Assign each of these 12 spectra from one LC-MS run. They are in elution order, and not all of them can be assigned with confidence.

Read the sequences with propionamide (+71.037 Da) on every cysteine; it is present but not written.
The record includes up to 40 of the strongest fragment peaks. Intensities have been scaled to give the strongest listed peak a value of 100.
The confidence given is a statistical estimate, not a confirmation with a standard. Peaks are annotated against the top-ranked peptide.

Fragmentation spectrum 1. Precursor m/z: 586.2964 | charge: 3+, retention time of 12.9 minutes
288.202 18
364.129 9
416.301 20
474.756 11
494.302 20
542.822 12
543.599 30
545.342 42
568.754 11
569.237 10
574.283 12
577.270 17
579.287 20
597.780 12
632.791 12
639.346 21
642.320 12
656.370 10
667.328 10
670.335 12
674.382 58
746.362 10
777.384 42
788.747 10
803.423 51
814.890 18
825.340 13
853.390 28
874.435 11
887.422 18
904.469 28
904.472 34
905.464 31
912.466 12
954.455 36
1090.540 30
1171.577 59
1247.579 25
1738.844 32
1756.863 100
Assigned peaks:
ion	m/z
y2 +IR	288.20
y3 +K	416.30
y4 +E	545.34
y5 +E	674.38
y6 +E	803.42
y7 +T	904.47
y9 +GE	1090.54
y10²⁺ +C	632.79
y12²⁺ +NL	746.36
y13²⁺ +H	814.89
b5	667.33
b7 +GE	853.39
b8 +T	954.46
y5-H2O	656.37
y10-NH3	1247.58
precursor	1756.86
Proposed sequence: KHNLCGETEEEKIR (0.99)
Modified residues: only the fixed ones
Chemical formula: C72H121N23O26S
Calculated monoisotopic mass: 1755.8574 Da
Measured neutral mass: 1755.867 Da

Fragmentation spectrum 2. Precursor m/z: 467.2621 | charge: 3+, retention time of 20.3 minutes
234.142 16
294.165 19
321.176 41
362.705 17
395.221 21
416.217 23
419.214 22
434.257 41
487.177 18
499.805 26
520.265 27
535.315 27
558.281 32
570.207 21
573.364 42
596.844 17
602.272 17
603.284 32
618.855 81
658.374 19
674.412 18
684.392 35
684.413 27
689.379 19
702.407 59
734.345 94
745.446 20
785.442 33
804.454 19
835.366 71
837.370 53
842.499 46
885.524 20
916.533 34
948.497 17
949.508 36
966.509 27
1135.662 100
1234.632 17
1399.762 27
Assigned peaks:
ion	m/z
y2 +SK	234.14
y4 +VT	434.26
y5 +T	535.32
y7 +PI	745.45
y8 +P	842.50
b6	558.28
b10	966.51
b10-H2O	948.50
b10-NH3	949.51
precursor	1399.76
Proposed sequence: ASNATLPPITVTSK (0.90)
Modified residues: none
Chemical formula: C61H106N16O21
Calculated monoisotopic mass: 1398.7718 Da
Protein: Calcium-activated chloride channel regulator 1 (CLCA1, A8K7I4)
Measured neutral mass: 1398.764 Da

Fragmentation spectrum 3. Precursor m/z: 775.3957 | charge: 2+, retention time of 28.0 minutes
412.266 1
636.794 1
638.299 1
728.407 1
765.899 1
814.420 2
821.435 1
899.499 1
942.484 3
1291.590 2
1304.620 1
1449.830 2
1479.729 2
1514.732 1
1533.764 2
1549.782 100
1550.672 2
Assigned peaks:
ion	m/z
b4	412.27
b8	814.42
b9 +Q	942.48
b12-H2O²⁺	636.79
precursor	1549.78
Proposed sequence: GVVRPSMSQCSSLK (0.60) or anything else (0.40)
Measured neutral mass: 1548.777 Da

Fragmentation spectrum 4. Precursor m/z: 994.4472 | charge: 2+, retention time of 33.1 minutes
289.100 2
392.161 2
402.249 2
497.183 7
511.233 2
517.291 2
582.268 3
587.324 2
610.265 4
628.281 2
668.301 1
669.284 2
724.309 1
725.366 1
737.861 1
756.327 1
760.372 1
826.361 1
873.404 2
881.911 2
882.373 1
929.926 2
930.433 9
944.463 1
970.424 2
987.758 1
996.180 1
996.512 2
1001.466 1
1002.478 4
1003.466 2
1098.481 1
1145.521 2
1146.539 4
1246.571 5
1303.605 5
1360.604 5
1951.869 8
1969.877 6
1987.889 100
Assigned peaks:
ion	m/z
y4	402.25
y6 +AN	587.32
y10	873.40
y11 +G	930.43
y12 +A	1001.47
y14 +GS	1145.52
y15 +T	1246.57
y16 +G	1303.61
y17 +G	1360.60
y22²⁺	929.93
b6	628.28
b5-H2O	497.18
b6-H2O	610.27
b8-H2O	724.31
b10-H2O	882.37
precursor	1987.89
Proposed sequence: EPCGGLGGTGSAGGGGDANGGLR (0.90)
Modified residues: only the fixed ones
Chemical formula: C77H126N28O32S
Calculated monoisotopic mass: 1986.8814 Da
Protein: Hyaluronan and proteoglycan link protein 4 (HAPLN4, Q86UW8)
Measured neutral mass: 1986.880 Da

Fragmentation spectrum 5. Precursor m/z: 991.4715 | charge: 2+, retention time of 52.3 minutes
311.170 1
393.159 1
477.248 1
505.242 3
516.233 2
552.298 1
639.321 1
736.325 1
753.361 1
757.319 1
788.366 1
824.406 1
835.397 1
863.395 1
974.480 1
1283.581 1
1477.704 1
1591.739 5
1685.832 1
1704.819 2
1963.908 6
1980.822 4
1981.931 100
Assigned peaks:
ion	m/z
y6	835.40
y12	1477.70
y13 +N	1591.74
y14 +I	1704.82
b4	505.24
y4-NH3	516.23
a4	477.25
precursor	1981.93
Proposed sequence: YNINPVSMDICKQEEK (0.90)
Modified residues: only the fixed ones
Chemical formula: C84H136N22O29S2
Calculated monoisotopic mass: 1980.9285 Da
Protein: Alpha-aminoadipic semialdehyde synthase, mitochondrial (AASS, Q9UDR5)
Measured neutral mass: 1980.928 Da

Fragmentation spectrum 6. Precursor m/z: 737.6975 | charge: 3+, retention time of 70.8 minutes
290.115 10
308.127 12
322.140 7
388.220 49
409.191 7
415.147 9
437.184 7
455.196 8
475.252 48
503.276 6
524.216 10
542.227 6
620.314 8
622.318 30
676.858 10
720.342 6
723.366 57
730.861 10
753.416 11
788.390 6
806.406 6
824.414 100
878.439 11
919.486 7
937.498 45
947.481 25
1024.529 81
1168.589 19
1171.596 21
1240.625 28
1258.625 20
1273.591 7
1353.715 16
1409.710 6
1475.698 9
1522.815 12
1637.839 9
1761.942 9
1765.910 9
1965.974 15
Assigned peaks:
ion	m/z
y4	503.28
y6 +LH	753.42
y10	1168.59
y11²⁺ +A	620.31
y12²⁺ +L	676.86
y14 +GI	1522.82
y15 +D	1637.84
y16 +Q	1765.91
y18 +AE	1965.97
Proposed sequence: ACAEQDGILASAEQLHAAWR (0.90)
Modified residues: only the fixed ones
Chemical formula: C94H147N29O31S
Calculated monoisotopic mass: 2210.0539 Da
Protein: Hyaluronan and proteoglycan link protein 4 (HAPLN4, Q86UW8)
Measured neutral mass: 2210.071 Da

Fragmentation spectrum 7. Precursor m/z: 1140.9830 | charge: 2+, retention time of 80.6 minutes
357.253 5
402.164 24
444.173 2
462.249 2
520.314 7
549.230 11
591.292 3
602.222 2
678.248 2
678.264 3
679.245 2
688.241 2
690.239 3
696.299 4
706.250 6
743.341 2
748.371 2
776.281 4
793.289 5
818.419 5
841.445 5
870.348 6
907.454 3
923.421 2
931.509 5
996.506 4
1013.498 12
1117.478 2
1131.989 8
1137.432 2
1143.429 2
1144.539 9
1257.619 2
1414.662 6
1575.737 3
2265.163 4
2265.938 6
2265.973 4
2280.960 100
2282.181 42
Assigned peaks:
ion	m/z
y3 +LPK	357.25
y4 +Y	520.31
y7 +TGY	841.45
y9 +GD	1013.50
y10 +M	1144.54
y11 +I	1257.62
y14 +SGC	1575.74
b5	706.25
b6 +S	793.29
b9 +GCI	1137.43
y12-NH3	1414.66
y16-NH3²⁺	923.42
b5-H2O	688.24
precursor-H2O²⁺	1131.99
precursor	2280.96
Proposed sequence: CEDTWSGCIMGDTGYYLPK (0.90)
Modified residues: only the fixed ones
Chemical formula: C99H145N23O33S3
Calculated monoisotopic mass: 2279.9537 Da
Protein: Disintegrin and metalloproteinase domain-containing protein 22 (ADAM22, Q9P0K1)
Measured neutral mass: 2279.951 Da

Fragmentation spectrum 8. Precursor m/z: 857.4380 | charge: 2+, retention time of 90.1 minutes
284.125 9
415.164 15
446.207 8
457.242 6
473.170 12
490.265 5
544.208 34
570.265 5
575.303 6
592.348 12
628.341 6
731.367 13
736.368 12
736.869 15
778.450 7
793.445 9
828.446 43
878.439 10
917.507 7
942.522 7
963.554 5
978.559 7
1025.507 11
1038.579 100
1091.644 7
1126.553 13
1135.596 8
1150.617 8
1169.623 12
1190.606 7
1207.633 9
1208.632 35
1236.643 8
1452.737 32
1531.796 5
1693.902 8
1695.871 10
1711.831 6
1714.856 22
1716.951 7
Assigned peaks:
ion	m/z
y5	592.35
y9	978.56
y10 +L	1091.64
Proposed sequence: STAM[Oxidation]DTLSSLVFQLGK (0.60) or anything else (0.40)
Measured neutral mass: 1712.861 Da

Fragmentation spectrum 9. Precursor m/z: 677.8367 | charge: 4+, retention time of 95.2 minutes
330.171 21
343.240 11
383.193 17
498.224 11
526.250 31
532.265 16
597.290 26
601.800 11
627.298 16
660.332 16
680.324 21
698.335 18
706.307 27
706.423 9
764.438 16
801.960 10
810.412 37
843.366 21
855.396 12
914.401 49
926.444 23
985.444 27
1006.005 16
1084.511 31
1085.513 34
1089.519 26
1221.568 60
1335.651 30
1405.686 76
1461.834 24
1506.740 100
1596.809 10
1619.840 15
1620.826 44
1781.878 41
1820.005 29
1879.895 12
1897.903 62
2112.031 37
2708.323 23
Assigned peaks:
ion	m/z
y4	532.27
y5 +C	706.31
y6 +H	843.37
y7 +A	914.40
y8 +A	985.44
y9 +V	1084.51
y10 +H	1221.57
y12 +AL	1405.69
y13 +T	1506.74
y14 +L	1619.84
y14²⁺	810.41
y16 +DY	1897.90
y17²⁺ +L	1006.01
y18 +T	2112.03
b4	383.19
b5 +D	498.22
b6 +V	597.29
b7 +T	698.34
b9 +LD	926.44
b10 +Y	1089.52
y16-H2O	1879.90
b7-H2O	680.32
precursor	2708.32
int PVDDV	526.25
int PVDDVT	627.30
y9 iso1	1085.51
Proposed sequence: APVDDVTLDYLTALHVAAHCGHYR (0.98)
Modified residues: only the fixed ones
Chemical formula: C120H182N34O36S
Calculated monoisotopic mass: 2707.3177 Da
Protein: Ankyrin-2 (ANK2, Q01484)
Measured neutral mass: 2707.318 Da

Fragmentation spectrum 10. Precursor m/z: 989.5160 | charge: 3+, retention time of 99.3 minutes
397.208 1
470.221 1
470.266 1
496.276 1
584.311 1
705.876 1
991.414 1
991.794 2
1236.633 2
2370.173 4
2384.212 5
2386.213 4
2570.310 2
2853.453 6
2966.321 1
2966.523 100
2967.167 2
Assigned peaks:
ion	m/z
y20	2384.21
y22 +VS	2570.31
y25 +PAD	2853.45
b4	397.21
b5 +V	496.28
b21	2386.21
y8-NH3²⁺	470.22
precursor	2966.52
Proposed sequence: LPADVSPINYSLCLKPDLLDFTFEGK (0.60) or anything else (0.40)
Measured neutral mass: 2965.526 Da

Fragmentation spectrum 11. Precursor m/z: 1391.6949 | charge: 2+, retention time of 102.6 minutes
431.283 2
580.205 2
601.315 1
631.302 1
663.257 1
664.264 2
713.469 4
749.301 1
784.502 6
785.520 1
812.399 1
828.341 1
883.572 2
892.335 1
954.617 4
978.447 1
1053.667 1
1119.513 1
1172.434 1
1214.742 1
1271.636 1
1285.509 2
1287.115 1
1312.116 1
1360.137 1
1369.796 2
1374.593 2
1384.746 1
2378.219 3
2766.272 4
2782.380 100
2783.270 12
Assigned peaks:
ion	m/z
y7	713.47
y8 +A	784.50
y9 +V	883.57
y10 +A	954.62
y11 +V	1053.67
y15	1369.80
b6	828.34
b9 +NDD	1172.43
b10 +I	1285.51
b5-H2O	663.26
precursor	2782.38
Proposed sequence: NQYCTFNDDIQGTASVAVAGLLAALR (0.90)
Modified residues: only the fixed ones
Chemical formula: C120H192N34O40S
Calculated monoisotopic mass: 2781.3756 Da
Protein: NADP-dependent malic enzyme (ME1, P48163)
Measured neutral mass: 2781.375 Da

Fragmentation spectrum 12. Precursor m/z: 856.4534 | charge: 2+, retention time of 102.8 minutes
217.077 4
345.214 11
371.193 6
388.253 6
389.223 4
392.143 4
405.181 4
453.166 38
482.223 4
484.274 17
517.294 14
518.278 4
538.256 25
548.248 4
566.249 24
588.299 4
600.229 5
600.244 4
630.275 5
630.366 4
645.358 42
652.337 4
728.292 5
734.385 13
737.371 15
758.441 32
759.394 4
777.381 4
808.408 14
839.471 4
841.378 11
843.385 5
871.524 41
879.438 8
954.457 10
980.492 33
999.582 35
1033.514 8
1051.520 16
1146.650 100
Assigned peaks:
ion	m/z
y6	728.29
y7 +L	841.38
y8 +I	954.46
b6	645.36
b7 +L	758.44
b8 +I	871.52
Proposed sequence: FLSSPLLILHGEDDR (0.90)
Modified residues: none
Chemical formula: C77H122N20O24
Calculated monoisotopic mass: 1710.8941 Da
Protein: Protein ABHD12B (ABHD12B, Q7Z5M8)
Measured neutral mass: 1710.892 Da

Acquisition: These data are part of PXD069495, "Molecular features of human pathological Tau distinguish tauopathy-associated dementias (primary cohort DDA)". The analysed material came from Homo sapiens. Pathological Tau was isolated from post-mortem brains of people with different tauopathies (Alzheimer disease, familial AD, chronic traumatic encephalopathy, corticobasal degeneration, Pick's disease, progressive supranuclear palsy, dementia with Lewy bodies) and healthy controls to map disease-specific post-translational modifications. This subset holds data-dependent acquisition runs of sarkosyl-insoluble Tau fractions from Alzheimer disease and chronic traumatic encephalopathy cases. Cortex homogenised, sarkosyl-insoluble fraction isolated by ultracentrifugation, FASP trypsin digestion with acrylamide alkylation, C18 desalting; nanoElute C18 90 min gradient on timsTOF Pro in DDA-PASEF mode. Recorded for this sample: material: cerebral cortex; clinical group: Alzheimer disease; extract: sarkosyl-insoluble fraction. Digest: trypsin. The experiment used timsTOF Pro as its mass spectrometer.